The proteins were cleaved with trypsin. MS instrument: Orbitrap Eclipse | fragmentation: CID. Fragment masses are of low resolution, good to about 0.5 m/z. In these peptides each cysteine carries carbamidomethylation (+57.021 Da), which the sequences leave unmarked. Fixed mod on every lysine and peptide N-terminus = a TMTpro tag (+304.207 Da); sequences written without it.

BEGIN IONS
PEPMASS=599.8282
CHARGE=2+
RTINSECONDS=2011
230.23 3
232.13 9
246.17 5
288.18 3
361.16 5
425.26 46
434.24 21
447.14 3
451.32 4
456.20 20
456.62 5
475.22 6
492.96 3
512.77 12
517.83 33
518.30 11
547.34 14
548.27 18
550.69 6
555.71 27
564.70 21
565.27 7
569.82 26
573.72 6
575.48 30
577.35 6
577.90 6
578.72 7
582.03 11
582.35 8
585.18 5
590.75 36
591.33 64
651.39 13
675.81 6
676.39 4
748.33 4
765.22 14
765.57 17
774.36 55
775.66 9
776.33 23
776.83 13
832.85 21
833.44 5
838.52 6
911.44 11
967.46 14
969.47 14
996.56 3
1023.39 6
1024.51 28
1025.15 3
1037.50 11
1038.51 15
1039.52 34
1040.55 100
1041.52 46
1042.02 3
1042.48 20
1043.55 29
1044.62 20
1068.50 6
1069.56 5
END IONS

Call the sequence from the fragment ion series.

Given a precursor m/z of 599.8282 and a charge of 2+, the neutral mass equals 1197.642 Da.

y series | from C-terminus | start H2O + H+ (19.018):
y2 288.18: +269.16 = a mass that would fit L/I + R
y3 425.26: +137.08 = H
y5 651.39: +226.13 = a mass that would fit E + P, or L/I + L/I
Beyond the last y ion, up to the whole peptide (MH+): 547.26 = a mass that would fit D + Q, or E + N, or G + W, or R + S, after taking off the terminal +304.21

The b series is read from the N-terminus and starts from a proton (1.007):
b1 434.24: +433.23 = E with the terminal +304.21
b2 548.27: +114.03 = N
b4 774.36: +226.09 = a mass that would fit E + P, or L/I + L/I
b5 911.44: +137.08 = H
b6 1024.51: +113.07 = L/I
End of the b ladder to MH+ - H2O: 156.13 = R

Reading, N- to C-terminus: EN<226.09>HLR (unresolved stretches are given as masses). L stands for leucine or isoleucine, which have the same mass.

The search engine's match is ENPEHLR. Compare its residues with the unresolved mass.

The gap of 226.09 is PE, calculated 226.095.
Its calculated mass is 1197.643 Da, and the precursor gives 1197.642.

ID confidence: high
Fragment matches:
mz,ion
288.18,y2
425.26,y3
434.24,b1
456.20,b5(2+)
512.77,b6(2+)
548.27,b2
590.75,precursor-H2O(2+)
651.39,y5
748.33,y6-NH3
774.36,b4
911.44,b5
996.56,a6
1024.51,b6